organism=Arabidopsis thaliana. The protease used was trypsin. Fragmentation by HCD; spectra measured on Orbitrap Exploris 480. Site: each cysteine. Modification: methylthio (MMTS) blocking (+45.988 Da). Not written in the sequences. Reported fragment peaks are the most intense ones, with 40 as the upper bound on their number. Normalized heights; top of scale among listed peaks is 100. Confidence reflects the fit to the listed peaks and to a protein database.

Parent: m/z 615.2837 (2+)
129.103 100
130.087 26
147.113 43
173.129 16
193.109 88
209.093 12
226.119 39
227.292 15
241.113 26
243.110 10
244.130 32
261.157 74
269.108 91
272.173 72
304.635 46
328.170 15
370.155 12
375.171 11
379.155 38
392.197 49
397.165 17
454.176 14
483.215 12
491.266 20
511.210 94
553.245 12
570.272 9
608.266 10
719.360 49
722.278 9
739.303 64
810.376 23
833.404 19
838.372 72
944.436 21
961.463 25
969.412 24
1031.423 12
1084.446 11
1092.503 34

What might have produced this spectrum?
HMQNPMVMNK, 0.99

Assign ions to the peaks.
y1	147.11
y2	261.16
y3	392.20
y4	491.27
y6	719.36
y7	833.40
y8	961.46
y9	1092.50
b2	269.11
b3	397.17
b4	511.21
b5	608.27
b5^2	304.64
b6	739.30
b6^2	370.16
b7	838.37
b8	969.41
y1-H2O	129.10
y1-NH3	130.09
y2-NH3	244.13
y3-NH3	375.17
y8-NH3	944.44
b3-H2O	379.16
b6-NH3	722.28
a2	241.11
a4	483.22
a7	810.38
internal QN	243.11
internal PMV	328.17

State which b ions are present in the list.
b2, b3, b4, b5, b6, b7 and b8.

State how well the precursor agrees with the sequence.
Since the calculated m/z is 615.2830, the error works out to +1.1 ppm.

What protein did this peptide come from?
Hsp70-Hsp90 organizing protein 1 (HOP1, Q9LNB6), residues 550 to 559 (not unique: other genes encoding it, 1).

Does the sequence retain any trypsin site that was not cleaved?
No missed cleavages.